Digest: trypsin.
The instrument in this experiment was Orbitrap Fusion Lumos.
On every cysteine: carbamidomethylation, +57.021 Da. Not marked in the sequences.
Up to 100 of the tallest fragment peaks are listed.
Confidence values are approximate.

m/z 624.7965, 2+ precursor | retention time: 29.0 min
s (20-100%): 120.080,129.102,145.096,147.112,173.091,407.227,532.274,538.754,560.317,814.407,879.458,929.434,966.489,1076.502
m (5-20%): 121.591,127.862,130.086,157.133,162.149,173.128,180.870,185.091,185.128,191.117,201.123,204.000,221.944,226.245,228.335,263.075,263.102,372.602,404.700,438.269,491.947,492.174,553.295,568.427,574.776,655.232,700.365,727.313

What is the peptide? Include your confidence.
TAFDNFDYKK (confidence 0.99)

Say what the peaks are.
y1 147.11 | y3 438.27 | y4 553.30 | y5 700.37 | y6 814.41 | y7 929.43 | y8 1076.50 | y8++ 538.75 | b2 173.09 | y1-H2O 129.10 | y1-NH3 130.09 | a2 145.10 | internal FD 263.10 | internal DNFD 492.17 | imm(F) 120.08